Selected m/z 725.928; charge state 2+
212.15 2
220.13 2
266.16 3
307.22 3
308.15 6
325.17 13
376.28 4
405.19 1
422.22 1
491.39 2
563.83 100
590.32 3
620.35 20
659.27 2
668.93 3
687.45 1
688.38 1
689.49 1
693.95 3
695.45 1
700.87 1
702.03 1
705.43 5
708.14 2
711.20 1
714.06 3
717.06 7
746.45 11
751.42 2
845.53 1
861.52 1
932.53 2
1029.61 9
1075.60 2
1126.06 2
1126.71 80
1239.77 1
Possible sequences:
1. NPLPPSVGVVDK(tmt) | 0.99
Modified residues: a TMT 6/10/11-plex tag on K12
Chemical formula: C63[13C]4H112N15[15N]O19
Calculated mass: 1449.8394 Da
Backbone bonds with an ion: 8 of 11
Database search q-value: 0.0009
Source protein: SERPINE1 mRNA-binding protein 1 (SERBP1, Q8NC51)
Position in protein: 80-91
Peak annotations: 212.15 b(2) | 307.22 b(3)-H2O | 308.15 b(3)-NH3 | 325.17 b(3) | 376.28 y(1) | 405.19 b(4)-NH3 | 422.22 b(4) | 563.83 y(9)++ | 590.32 y(3) | 620.35 y(10)++ | 668.93 y(11)++ | 689.49 y(4) | 705.43 b(7) | 717.06 precursor-H2O++ | 746.45 y(5) | 861.52 b(9) | 1029.61 y(8) | 1075.60 b(11) | 1126.71 y(9)

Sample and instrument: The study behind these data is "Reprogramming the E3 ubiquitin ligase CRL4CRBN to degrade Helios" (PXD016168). In terms of species, the sample is from Homo sapiens. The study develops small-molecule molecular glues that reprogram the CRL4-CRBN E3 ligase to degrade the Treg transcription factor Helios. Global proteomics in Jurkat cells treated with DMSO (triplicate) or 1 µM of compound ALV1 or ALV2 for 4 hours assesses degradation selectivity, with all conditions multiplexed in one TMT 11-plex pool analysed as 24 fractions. The sample: run type: fraction series; strain: Jurkat; material: cells; health: T-cell acute lymphoblastic leukemia cell line; time: 4 hours; tmt channels: vehicle (DMSO) x3, ALV1 1 µM, ALV2 1 µM; fraction: 2. Enzyme: trypsin. MS/MS on Orbitrap Fusion Lumos, fragmentation by CID. Fragments were measured at unit resolution, so match them within 0.5 m/z.